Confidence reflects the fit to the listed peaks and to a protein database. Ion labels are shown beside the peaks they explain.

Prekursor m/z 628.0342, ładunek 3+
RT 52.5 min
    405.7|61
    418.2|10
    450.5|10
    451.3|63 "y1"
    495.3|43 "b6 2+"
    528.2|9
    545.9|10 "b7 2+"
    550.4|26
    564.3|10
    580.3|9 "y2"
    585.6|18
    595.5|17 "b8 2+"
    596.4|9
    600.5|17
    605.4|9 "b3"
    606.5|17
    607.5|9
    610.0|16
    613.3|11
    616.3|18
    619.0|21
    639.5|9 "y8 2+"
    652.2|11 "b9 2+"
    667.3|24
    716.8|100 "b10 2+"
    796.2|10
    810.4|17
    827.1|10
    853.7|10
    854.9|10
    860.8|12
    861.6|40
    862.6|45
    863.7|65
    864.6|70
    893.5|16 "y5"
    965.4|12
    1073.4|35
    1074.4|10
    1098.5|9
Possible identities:
- [TMTpro]-ANDRLDTVLEK[TMTpro], probability 95%
PTMs: a TMTpro tag on the N-terminus and a TMTpro tag on K11
Theoretical neutral mass: 1881.0817 Da
Mass error: -0.5 ppm
Matched intensity: 31%
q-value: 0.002
Taxon: Homo sapiens
Order taken from the database: A1-D3, R4-D6

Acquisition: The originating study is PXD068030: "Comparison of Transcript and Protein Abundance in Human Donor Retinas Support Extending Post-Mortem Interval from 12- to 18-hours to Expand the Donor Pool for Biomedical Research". The sample derives from Homo sapiens. Experimental condition: material: retina (macular punch inferior to fovea); mixed in multiplex: post-mortem interval 12 h and 18 h, 7 donors; fraction: high pH fraction 23% acetonitrile. The proteins had been digested by trypsin. Instrument = Orbitrap Eclipse; fragmentation = CID. Fragment tolerance: 0.5 m/z.